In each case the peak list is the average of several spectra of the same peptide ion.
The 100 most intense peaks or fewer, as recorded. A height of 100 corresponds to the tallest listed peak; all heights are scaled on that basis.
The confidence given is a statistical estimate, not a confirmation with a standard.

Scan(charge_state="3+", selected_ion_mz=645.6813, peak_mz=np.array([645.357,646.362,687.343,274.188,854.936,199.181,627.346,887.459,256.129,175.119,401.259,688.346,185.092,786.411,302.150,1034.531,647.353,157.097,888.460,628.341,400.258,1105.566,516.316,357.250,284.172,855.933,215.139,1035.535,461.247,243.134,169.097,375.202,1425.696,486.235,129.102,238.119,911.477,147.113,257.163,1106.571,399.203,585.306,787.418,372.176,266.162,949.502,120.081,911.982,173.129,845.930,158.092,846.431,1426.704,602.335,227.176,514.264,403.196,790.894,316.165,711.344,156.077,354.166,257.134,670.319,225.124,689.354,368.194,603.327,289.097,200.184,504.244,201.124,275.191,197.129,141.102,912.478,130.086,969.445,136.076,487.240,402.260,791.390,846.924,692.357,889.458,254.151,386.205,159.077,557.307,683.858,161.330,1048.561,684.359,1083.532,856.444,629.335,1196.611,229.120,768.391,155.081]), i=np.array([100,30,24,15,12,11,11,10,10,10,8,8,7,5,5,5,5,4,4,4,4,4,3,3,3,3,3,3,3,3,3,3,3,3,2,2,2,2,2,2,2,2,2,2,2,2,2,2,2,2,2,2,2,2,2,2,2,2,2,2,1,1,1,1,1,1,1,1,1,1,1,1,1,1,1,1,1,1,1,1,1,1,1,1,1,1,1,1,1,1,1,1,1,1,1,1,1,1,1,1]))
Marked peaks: 147.113 [y1], 284.172 [y2], 514.264 [y4], 627.346 [y5], 683.858 [y12++], 854.936 [y16++], 227.176 [b2], 129.102 [y1-H2O], 130.086 [y1-NH3], 266.162 [y2-H2O], 845.930 [y16-H2O++], 199.181 [a2], 200.184 [a2 isotope], 628.341 [y5 isotope], 629.335 [y5 2nd isotope], 684.359 [y12++ isotope], 846.431 [y16-H2O++ isotope], 846.924 [y16-H2O++ 2nd isotope]
Top candidate: IIGGIDRPDSGNIITEHK [99%]
Chemical formula: C83H139N25O28
Matched intensity: 14%
Backbone bonds with an ion: 6 of 17

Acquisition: Biological source: Escherichia coli. The fragmentation method was HCD.